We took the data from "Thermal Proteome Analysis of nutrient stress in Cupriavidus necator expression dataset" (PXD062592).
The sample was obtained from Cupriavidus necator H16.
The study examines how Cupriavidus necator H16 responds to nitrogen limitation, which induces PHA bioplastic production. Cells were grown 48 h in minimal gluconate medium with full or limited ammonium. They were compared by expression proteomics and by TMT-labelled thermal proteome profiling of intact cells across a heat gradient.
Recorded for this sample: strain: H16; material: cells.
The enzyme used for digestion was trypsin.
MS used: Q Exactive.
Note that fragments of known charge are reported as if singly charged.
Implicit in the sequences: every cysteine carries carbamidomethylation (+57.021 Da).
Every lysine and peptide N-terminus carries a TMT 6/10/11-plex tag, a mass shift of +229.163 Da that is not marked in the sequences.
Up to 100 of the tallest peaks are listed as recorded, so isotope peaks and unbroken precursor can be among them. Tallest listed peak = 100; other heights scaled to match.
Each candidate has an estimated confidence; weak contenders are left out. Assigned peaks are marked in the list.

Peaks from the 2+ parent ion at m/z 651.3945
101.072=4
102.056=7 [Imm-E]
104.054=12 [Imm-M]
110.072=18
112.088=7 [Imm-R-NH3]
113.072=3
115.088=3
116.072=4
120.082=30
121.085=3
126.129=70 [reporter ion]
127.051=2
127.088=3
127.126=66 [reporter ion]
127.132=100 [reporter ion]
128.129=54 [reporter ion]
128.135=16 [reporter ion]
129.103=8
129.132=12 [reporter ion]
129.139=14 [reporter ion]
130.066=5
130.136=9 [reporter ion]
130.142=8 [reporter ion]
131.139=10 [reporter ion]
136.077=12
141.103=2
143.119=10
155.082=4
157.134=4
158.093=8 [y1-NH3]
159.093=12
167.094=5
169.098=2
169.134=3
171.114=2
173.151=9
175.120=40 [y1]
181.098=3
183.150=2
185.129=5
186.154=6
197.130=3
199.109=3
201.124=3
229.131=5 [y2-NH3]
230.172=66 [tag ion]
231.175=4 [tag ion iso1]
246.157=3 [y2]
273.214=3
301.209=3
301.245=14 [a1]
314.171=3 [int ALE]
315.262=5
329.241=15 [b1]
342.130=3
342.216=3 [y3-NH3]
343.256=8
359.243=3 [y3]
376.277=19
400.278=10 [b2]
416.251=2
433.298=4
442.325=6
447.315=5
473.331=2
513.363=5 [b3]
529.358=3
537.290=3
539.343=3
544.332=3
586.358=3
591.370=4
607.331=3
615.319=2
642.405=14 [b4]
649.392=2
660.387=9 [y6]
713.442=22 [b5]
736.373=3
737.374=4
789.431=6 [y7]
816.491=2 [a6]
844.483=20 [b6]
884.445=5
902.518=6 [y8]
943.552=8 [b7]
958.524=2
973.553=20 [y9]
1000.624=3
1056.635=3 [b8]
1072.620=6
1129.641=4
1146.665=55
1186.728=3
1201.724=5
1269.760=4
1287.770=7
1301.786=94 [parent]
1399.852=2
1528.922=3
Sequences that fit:
  VALEAMVLAR	very high, 99%
Mods: only the fixed ones
Formula: C55[13C]4H105N14[15N]O15S
Calculated mass: 1300.7740 Da
Precursor error: +0.4 ppm
Intensity explained: 68%
Precursor neutral mass: 1300.774 Da
Residues the ladder does not order: none